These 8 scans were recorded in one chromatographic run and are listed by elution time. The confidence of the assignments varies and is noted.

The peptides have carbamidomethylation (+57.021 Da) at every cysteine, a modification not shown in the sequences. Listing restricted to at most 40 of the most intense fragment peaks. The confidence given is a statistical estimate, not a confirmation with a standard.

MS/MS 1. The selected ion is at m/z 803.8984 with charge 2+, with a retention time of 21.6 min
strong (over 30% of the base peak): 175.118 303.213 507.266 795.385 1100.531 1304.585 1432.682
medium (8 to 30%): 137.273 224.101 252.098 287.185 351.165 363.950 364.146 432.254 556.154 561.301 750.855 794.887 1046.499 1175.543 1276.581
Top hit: D[Dehydrated]GPVRPQNAEEEKR
Probability: 0.85
Runners-up: n/a
Mods: dehydration on D1 | Calculated mass: 1605.7859 Da | Precursor error: -2.3 ppm | Explained intensity: 89% | Source protein: Zinc transporter SLC39A7 (SLC39A7, Q92504)
Fragment ions:
175.118,y1
224.101,a3
252.098,b3
303.213,y2
351.165,b4
432.254,y3
507.266,b5
561.301,y4
794.887,precursor-H2O++
795.385,precursor-NH3++
1046.499,b10
1100.531,y9
1175.543,b11
1276.581,a12
1304.585,b12
1432.682,b13

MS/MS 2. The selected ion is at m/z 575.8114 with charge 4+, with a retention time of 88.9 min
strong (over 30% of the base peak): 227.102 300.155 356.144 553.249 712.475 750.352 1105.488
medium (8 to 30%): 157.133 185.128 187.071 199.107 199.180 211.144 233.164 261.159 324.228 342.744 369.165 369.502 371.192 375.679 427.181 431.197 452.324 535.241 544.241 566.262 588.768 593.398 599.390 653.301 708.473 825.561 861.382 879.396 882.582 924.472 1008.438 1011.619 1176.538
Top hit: FLKPLLIGELAPEEPSQD[Dehydrated]HGK
Probability: 0.75
Runners-up: FLKPLLIGELAPEEPS[Dehydrated]QDHGK [0.10]
Positional isomers that this scan does not fully resolve.
Source protein: Acyl-CoA 6-desaturase (FADS2, O95864)
Fragment ions for the first candidate:
157.133,LA-CO internal
185.128,LA internal
187.071,GE internal
199.107,PE-CO internal
211.144,PL internal
227.102,PE internal
233.164,a2
261.159,b2
300.155,IGE internal
324.228,PLL internal
356.144,PEE internal
369.165,y10+++
369.502,y10+++ isotope
371.192,GELA internal
375.679,y7++
427.181,APEE internal
431.197,y8-H2O++
452.324,LKPL internal
544.241,y10-H2O++
553.249,y10++
566.262,y5
588.768,y11++
599.390,b5
653.301,y6
712.475,b6
750.352,y7
825.561,b7
861.382,y8-H2O
879.396,y8
882.582,b8
1008.438,y9
1011.619,b9
1105.488,y10
1176.538,y11

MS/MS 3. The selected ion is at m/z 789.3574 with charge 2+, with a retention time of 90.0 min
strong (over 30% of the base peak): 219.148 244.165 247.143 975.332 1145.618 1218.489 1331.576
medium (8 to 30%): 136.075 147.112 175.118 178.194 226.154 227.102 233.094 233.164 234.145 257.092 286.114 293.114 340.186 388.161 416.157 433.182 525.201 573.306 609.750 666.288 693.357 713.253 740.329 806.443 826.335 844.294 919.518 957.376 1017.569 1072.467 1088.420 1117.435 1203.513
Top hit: VFITDDFHD[Dehydrated]MMPK
Probability: 0.75
Runners-up: VFITD[Dehydrated]DFHDMMPK [0.05]; VFITDD[Dehydrated]FHDMMPK [0.05]
Positional isomers that this scan does not fully resolve.
Source protein: Endoplasmin (HSP90B1, P14625)
Fragment ions for the first candidate:
147.112,y1
219.148,a2
226.154,y2-H2O
244.165,y2
247.143,b2
609.750,y10++
666.288,y11++
740.329,y6
1072.467,b9
1117.435,y9
1203.513,b10
1218.489,y10
1331.576,y11

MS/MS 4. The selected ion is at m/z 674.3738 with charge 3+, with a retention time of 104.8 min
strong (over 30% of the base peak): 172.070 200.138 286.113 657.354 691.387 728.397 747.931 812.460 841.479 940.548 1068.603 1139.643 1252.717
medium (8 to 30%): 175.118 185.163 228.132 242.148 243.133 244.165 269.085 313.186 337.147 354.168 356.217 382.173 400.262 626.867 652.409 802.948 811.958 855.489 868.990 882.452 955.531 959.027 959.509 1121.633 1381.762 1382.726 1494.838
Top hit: NGNLQLELAQVLAQERPK
Probability: 0.99
Runners-up: n/a
Mods: none | Calculated mass: 2020.1065 Da | Precursor error: -3.4 ppm | Explained intensity: 80% | Source protein: Fatty acid synthase (FASN, P49327) | Peptide ends: one end was not made by the enzyme
Fragment ions:
172.070,b2
200.138,NL-CO internal
228.132,NL internal
242.148,LQ internal
243.133,LE internal
244.165,y2
269.085,b3-NH3
286.113,b3
313.186,LAQ internal
356.217,LEL internal
382.173,b4-NH3
400.262,y3
626.867,y11++
657.354,y5
691.387,y12++
728.397,y6
747.931,y13++
802.948,y14-H2O++
811.958,y14++
841.479,y7
882.452,b8
940.548,y8
1068.603,y9
1121.633,y10-H2O
1139.643,y10
1252.717,y11
1381.762,y12
1494.838,y13

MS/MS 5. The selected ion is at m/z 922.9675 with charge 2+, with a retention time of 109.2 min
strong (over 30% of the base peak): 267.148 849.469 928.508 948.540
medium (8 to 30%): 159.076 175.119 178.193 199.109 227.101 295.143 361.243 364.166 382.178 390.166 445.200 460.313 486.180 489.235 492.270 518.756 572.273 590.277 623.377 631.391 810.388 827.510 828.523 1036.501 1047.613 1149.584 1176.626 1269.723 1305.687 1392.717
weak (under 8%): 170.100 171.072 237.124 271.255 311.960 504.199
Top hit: FFSASEEVVPEYVTLK
Probability: 0.99
Runners-up: n/a
Mods: none | Calculated mass: 1843.9244 Da | Precursor error: -2.1 ppm | Explained intensity: 61% | Source protein: Protein disulfide-isomerase TMX3 (TMX3, Q96JJ7) | Peptide ends: one end was not made by the enzyme
Fragment ions:
159.076,SA internal
199.109,PE-CO internal
227.101,PE internal
267.148,a2
295.143,b2
361.243,y3
364.166,b3-H2O
382.178,b3
390.166,PEY internal
460.313,y4
489.235,VPEY internal
590.277,PEYVT internal
623.377,y5
849.469,y7
948.540,y8
1047.613,y9
1305.687,y11
1392.717,y12

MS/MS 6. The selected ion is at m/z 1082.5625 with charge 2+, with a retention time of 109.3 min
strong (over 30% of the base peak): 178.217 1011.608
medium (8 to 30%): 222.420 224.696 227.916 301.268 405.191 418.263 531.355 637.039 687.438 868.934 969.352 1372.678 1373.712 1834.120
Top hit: GIFGTGNGSTSSSPNIGVLGITK
Probability: 0.60
Runners-up: n/a
Fragment ions:
418.263,y4
531.355,y5
687.438,y7
1011.608,y10

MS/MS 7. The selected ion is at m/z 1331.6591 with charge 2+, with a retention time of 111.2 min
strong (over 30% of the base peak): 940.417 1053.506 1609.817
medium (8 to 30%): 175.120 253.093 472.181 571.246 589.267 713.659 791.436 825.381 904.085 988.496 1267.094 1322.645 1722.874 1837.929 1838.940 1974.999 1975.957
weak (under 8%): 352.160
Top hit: TD[Dehydrated]GSFVVHDIPSGSYVVEVVSPAYR
Probability: 0.25
Runners-up: T[Dehydrated]DGSFVVHDIPSGSYVVEVVSPAYR [0.10]; TDGS[Dehydrated]FVVHDIPSGSYVVEVVSPAYR [0.05]
Positional isomers that this scan does not fully resolve.
Fragment ions for the first candidate:
175.120,y1
253.093,HD internal
352.160,VHD internal
472.181,b5-H2O
571.246,b6-H2O
589.267,b6
791.436,y7
825.381,b8
940.417,b9
1053.506,b10
1322.645,precursor-H2O++
1609.817,y15
1722.874,y16
1837.929,y17
1838.940,y17 isotope
1974.999,y18

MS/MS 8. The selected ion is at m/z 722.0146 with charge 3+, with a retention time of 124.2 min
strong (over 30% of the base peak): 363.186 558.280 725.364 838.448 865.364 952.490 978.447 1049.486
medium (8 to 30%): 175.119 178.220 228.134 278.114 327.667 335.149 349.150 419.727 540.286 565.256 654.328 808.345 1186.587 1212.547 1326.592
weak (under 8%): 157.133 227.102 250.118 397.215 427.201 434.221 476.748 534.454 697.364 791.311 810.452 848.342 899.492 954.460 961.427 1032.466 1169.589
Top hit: M[Oxidation]VPT[Dehydrated]INAINYALGNEMVCR
Probability: 0.85
Runners-up: n/a
Mods: oxidation on M1 and dehydration on T4 | Calculated mass: 2163.0275 Da | Precursor error: -2.6 ppm | Explained intensity: 80% | Source protein: RPE-retinal G protein-coupled receptor (RGR, P47804)
Fragment ions:
175.119,y1
228.134,IN internal
250.118,NY-CO internal
278.114,NY internal
335.149,y2
349.150,NYA internal
427.201,b4
434.221,y3
540.286,b5
565.256,y4
654.328,b6
725.364,b7
791.311,y6-NH3
808.345,y6
810.452,a8
838.448,b8
848.342,y7-NH3
865.364,y7
952.490,b9
961.427,y8-NH3
978.447,y8
1032.466,y9-NH3
1049.486,y9
1186.587,b11
1212.547,y10
1326.592,y11

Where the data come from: The material is from Homo sapiens. Label-free quantitative proteomics of organelle (mitochondria)-enriched fractions of retinal pigment epithelium from human donor eyes, comparing donors without AMD (Minnesota Grading System stage 1) with donors with early AMD (stage 2). The aim is to find dysregulation of the RPE mitochondrial proteome during the transition from healthy aging to early AMD. The sample: material: retinal pigment epithelium, organelle-enriched fraction; clinical group: early AMD (Minnesota Grading System stage 2). The proteins were cleaved with trypsin. For these measurements the instrument was Orbitrap Fusion Lumos.